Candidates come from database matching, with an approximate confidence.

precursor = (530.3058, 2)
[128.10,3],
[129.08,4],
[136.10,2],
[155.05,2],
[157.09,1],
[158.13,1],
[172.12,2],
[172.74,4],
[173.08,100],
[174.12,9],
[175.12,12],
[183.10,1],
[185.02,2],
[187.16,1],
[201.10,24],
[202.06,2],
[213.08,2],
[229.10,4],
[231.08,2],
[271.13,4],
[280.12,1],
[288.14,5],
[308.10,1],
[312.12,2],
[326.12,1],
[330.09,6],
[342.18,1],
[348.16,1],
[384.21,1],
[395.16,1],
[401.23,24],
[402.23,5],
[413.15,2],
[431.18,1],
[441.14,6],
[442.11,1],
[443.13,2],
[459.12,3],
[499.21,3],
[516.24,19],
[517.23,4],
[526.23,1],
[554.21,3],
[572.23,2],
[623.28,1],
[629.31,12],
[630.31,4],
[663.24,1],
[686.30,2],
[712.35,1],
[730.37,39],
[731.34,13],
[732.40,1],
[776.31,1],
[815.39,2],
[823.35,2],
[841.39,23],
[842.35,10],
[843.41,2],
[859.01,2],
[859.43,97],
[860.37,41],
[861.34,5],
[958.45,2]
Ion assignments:
y1 +R: 175.12
y2 +L: 288.14
y3 +L: 401.23
y4 +D: 516.24
y5 +I: 629.31
y6 +T: 730.37
y7 +E: 859.43
b2 +TV: 201.10
b3 +E: 330.09
y2-NH3: 271.13
y4-NH3: 499.21
y7-H2O: 841.39
b4-H2O: 413.15
a2: 173.08
y3 13C: 402.23
y4 13C: 517.23
y5 13C: 630.31
y6 13C: 731.34
y7-H2O 13C: 842.35
y7 13C: 860.37
What it could be:
  TVETIDLLR - secure
Monoisotopic mass: 1058.5972 Da; Mass error: -0.1 ppm; Protein's organism: Trichodesmium erythraeum; Residues the ladder does not order: T1-V2

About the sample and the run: The origin of the sample is Trichodesmium erythraeum IMS101. Trichodesmium erythraeum IMS101 was grown under replete, iron-limited, phosphorus-limited and Fe/P co-limited conditions. Cell lines had been selected under 380 or 750 ppm CO2 for about 7 years. The study compares label-free proteomes across nutrient and CO2 treatments with three biological replicates each. Sample conditions: strain: IMS101. The sample was digested using trypsin. Spectra were acquired on Orbitrap Fusion. MS2 resolution: low (0.5 m/z tolerance).